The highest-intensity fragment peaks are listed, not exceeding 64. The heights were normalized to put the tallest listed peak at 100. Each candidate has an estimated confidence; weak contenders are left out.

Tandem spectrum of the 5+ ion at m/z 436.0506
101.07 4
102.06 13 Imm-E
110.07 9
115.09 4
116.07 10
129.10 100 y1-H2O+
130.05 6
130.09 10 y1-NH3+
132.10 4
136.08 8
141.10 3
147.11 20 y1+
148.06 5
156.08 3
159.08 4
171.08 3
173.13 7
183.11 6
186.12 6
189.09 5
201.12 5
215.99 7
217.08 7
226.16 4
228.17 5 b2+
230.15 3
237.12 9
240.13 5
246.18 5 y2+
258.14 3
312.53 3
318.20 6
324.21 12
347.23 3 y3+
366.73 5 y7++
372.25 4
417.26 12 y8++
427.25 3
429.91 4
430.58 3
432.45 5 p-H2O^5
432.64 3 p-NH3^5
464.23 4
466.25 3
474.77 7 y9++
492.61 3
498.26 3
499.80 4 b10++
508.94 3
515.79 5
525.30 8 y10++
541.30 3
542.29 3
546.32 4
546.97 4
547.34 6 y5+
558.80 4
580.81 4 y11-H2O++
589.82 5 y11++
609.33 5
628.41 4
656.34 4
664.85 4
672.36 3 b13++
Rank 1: VKKEGGKATVETDTGKTVTVK
Probability correct: 99%
Could also be: n/a
Theoretical neutral mass: 2175.2111 Da | Intensity explained: 50%

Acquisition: Species of origin: Siniperca chuatsi. The peptides were analyzed without enzymatic digestion. The fragmentation method was HCD, and the measurements were made on Q Exactive HF.